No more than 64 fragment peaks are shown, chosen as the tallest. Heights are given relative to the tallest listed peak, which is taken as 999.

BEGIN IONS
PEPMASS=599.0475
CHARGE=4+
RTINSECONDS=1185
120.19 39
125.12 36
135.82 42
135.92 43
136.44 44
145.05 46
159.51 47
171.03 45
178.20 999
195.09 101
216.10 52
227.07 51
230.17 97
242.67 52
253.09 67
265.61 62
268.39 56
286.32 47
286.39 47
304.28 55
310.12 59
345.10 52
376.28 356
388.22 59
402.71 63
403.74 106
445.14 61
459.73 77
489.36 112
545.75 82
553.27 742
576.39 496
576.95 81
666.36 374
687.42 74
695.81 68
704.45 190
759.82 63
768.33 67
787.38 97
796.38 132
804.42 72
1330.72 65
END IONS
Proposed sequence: RPPSDIHDGDGSSSSGHQSLK(tmt), probability 0.90
PTMs: a TMT 6/10/11-plex tag on K21
Elemental formula: C95[13C]4H158N31[15N]O37
Precursor error: +1.6 ppm
Matched intensity: 54%
Backbone bonds with an ion: 8 of 20
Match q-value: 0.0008
From protein: Regulator of G-protein signaling 10 (Rgs10, Q9CQE5)
Order taken from the database: R1-D5, H7-D8, G9-D10, G11-H17
Assignments:
y1 +K(tmt)	376.28
y2 +L	489.36
y3 +S	576.39
y4 +Q	704.45
b5	553.27
b6 +I	666.36
b8++ +HD	459.73
b10++ +GD	545.75
y4-NH3	687.42
y14-NH3++	787.38
b14-H2O++	695.81
internal-GH	195.09
internal-HD	253.09
internal-HDG	310.12
tag ion	230.17

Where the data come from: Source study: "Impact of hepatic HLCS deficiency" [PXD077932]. The sample comes from Mus musculus. Recorded for this sample: run type: fraction series; material: liver; genotype: Hlcs floxed; time: 24 h fasted; tmt mix: eGFP-injected control and iCre-injected Hlcs liver knockout; fraction: 5. Digestion was done with trypsin. Peptides were fragmented with HCD and the spectra were recorded on Orbitrap Fusion Lumos.